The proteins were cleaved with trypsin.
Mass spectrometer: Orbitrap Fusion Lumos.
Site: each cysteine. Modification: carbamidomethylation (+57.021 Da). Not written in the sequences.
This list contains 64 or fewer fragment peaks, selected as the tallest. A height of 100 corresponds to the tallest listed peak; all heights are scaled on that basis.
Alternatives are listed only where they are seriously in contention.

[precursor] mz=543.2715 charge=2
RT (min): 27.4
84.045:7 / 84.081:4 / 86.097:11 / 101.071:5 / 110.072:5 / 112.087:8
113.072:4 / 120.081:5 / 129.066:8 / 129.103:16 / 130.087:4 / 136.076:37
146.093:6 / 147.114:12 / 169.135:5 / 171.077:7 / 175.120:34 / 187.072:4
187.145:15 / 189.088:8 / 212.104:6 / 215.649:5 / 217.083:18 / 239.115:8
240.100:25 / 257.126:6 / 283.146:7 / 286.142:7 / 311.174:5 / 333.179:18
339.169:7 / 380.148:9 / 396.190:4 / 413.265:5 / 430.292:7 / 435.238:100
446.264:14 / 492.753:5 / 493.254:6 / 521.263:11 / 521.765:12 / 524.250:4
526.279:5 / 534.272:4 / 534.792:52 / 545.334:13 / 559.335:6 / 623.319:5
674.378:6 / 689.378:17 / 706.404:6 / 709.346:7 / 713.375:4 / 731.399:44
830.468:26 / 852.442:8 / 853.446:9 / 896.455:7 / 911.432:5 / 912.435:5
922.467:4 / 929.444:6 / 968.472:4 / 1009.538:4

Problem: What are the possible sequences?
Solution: TDYFEVRR
Assignment confidence: very strong, 99%

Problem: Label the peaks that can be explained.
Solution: 84.05 (immonium E-H2O); 112.09 (immonium R-NH3); 120.08 (immonium F); 136.08 (immonium Y); 175.12 (y1+); 189.09 (a2+); 217.08 (b2+); 380.15 (b3+); 413.27 (y3-NH3+); 430.29 (y3+); 435.24 (y6++); 492.75 (y7++); 534.27 (precursor-H2O++); 559.34 (y4+); 689.38 (y5-NH3+); 706.40 (y5+); 852.44 (y6-NH3+); 853.45 (y6-NH3+ 13C); 911.43 (b7+); 912.44 (b7+ 13C)
Apparently also in the isolation window: QQVGEVLGEK/2 at m/z 543.79, with 147.11 (y1+); 257.13 (b2+); 333.18 (y3+); 446.26 (y4+); 545.33 (y5+); 674.38 (y6+); 731.40 (y7+); 830.47 (y8+)